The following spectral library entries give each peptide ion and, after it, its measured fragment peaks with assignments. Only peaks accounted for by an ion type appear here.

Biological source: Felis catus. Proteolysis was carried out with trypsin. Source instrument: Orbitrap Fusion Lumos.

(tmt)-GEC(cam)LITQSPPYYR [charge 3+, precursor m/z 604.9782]
133.043 ... 57 imm. C(cam)
136.076 ... 95 imm. Y
175.119 ... 158 y1
215.139 ... 61 internal-IT
230.114 ... 96 internal-TQ
230.170 ... 558 cleaved tag
261.124 ... 55 internal-PY
287.191 ... 63 b1
338.182 ... 60 y2
348.180 ... 87 y5++
416.235 ... 243 b2
501.248 ... 77 y3
548.271 ... 275 a3
576.266 ... 958 b3
581.275 ... 78 y4-NH3
598.299 ... 252 y4
661.356 ... 412 a4
678.326 ... 171 y5-NH3
689.350 ... 999 b4
695.353 ... 696 y5
774.445 ... 87 a5
782.386 ... 440 y6
802.435 ... 334 b5
885.472 ... 106 b6-H2O
893.421 ... 80 y7-NH3
903.476 ... 78 b6
910.442 ... 188 y7
1011.491 ... 356 y8
Match probability: 0.99

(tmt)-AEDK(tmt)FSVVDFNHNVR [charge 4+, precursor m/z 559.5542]
110.071 ... 283 imm. H
120.081 ... 504 imm. F
175.119 ... 189 y1
230.170 ... 392 cleaved tag
252.109 ... 81 internal-NH
263.148 ... 223 y4++
274.187 ... 117 y2
301.208 ... 53 b1
311.656 ... 52 y5-NH3++
371.204 ... 48 y3-NH3
385.191 ... 138 y6-NH3++
388.231 ... 312 y3
393.704 ... 104 y6++
430.249 ... 87 b2
451.217 ... 50 y7++
451.771 ... 554 b4++
508.264 ... 60 y4-NH3
545.277 ... 251 b3
568.822 ... 999 b6++
609.346 ... 67 b7-H2O++
618.356 ... 483 b7++
622.307 ... 96 y5-NH3
639.333 ... 279 y5
667.891 ... 218 b8++
716.397 ... 51 b9-H2O++
725.404 ... 996 b9++
769.376 ... 102 y6-NH3
786.400 ... 230 y6
798.939 ... 63 b10++
799.442 ... 72 b10++ 13C
855.960 ... 139 b11++
884.404 ... 141 y7-NH3
901.429 ... 381 y7
983.472 ... 54 y8-NH3
1000.498 ... 139 y8
Match probability: 0.99